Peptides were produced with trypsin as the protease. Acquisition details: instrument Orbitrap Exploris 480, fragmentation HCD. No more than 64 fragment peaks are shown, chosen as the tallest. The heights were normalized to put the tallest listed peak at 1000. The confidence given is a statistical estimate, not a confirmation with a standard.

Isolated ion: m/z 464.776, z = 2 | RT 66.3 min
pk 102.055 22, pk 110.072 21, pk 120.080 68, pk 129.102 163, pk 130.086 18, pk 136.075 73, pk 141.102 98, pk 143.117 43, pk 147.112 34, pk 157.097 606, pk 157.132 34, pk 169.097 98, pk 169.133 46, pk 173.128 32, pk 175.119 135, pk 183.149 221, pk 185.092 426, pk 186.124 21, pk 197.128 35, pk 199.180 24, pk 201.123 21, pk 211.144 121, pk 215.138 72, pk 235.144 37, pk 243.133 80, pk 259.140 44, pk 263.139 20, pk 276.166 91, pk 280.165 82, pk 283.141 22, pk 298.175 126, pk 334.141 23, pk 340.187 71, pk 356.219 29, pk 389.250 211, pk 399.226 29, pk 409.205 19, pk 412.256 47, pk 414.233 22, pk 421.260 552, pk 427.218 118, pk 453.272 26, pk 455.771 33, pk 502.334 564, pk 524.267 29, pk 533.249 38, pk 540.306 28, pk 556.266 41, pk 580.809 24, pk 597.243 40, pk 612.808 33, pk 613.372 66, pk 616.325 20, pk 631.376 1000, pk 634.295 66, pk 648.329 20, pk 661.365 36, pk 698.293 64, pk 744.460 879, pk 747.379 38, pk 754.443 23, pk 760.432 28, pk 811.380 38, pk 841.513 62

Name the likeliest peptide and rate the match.
SPLELITR
Assignment confidence: 99%
Not ruled out: none

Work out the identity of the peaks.
imm. E at 102.06 | a2 at 157.10 | y1 at 175.12 | int(PL-CO) at 183.15 | b2 at 185.09 | int(IT-H2O) at 197.13 | int(PL) at 211.14 | int(IT) at 215.14 | int(LE) at 243.13 | y2-NH3 at 259.14 | y2 at 276.17 | b3-H2O at 280.17 | b3 at 298.18 | int(PLE) at 340.19 | int(LEL) at 356.22 | y3 at 389.25 | a4 at 399.23 | b4-H2O at 409.21 | y7-H2O 2+ at 412.26 | y7 2+ at 421.26 | b4 at 427.22 | int(PLEL) at 453.27 | parent-H2O 2+ at 455.77 | y4 at 502.33 | b5 at 540.31 | y5-H2O at 613.37 | y5 at 631.38 | y6 at 744.46 | y7 at 841.51

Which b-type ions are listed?
b2, b3, b4 and b5.

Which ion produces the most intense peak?
The ion y5 gives the peak at m/z 631.376; it corresponds to the last 5 residues (ELITR), charge 1+.